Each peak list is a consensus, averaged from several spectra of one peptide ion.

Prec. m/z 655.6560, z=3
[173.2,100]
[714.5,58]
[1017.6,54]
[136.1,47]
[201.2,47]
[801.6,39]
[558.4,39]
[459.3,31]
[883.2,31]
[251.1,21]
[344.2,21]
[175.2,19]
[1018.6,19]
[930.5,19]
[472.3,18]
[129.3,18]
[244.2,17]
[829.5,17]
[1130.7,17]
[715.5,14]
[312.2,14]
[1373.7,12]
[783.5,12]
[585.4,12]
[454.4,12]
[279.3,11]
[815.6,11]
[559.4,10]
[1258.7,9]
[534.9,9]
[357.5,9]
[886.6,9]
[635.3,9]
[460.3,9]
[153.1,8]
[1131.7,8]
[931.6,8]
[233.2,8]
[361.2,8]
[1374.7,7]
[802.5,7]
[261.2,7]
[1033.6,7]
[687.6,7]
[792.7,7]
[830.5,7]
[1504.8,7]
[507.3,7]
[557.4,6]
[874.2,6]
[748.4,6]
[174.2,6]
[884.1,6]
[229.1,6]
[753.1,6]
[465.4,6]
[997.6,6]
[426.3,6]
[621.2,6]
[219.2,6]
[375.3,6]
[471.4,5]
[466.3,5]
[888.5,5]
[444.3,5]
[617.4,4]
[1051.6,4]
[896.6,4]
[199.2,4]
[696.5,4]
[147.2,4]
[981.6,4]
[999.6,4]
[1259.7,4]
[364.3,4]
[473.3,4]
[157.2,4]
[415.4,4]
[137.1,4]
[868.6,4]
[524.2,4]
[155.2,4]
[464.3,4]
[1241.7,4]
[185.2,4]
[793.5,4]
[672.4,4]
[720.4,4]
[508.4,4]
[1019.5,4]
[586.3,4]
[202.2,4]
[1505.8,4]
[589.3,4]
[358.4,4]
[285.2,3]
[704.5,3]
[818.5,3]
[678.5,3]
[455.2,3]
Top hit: TVYPMDQLSTDGVVFHR, 99%
Modified residues: none
Formula: C87H133N23O27S
Intensity explained: 62%
Cleavages seen: 14 of 16
Residues the ladder does not order: T1-V2, G12-V13
Labelled peaks: 175.2 y(1), 312.2 y(2), 459.3 y(3), 558.4 y(4), 714.5 y(6), 829.5 y(7), 930.5 y(8), 1017.6 y(9), 1130.7 y(10), 1258.7 y(11), 1373.7 y(12), 687.6 y(12)²⁺, 1504.8 y(13), 753.1 y(13)²⁺, 801.6 y(14)²⁺, 534.9 y(14)³⁺, 883.2 y(15)²⁺, 201.2 b(2), 364.3 b(3), 704.5 b(13)²⁺, 696.5 y(6)-H2O, 999.6 y(9)-H2O, 1241.7 y(11)-NH3, 617.4 b(11)-H2O²⁺, 173.2 a(2), 136.1 immonium Y, 460.3 y(3) isotope, 559.4 y(4) isotope, 715.5 y(6) isotope, 830.5 y(7) isotope, 931.6 y(8) isotope, 1018.6 y(9) isotope, 1131.7 y(10) isotope, 1259.7 y(11) isotope, 1374.7 y(12) isotope, 1505.8 y(13) isotope

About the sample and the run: Sample source (organism): Zea mays. Fragmentation by HCD. Fragment tolerance: 0.5 m/z.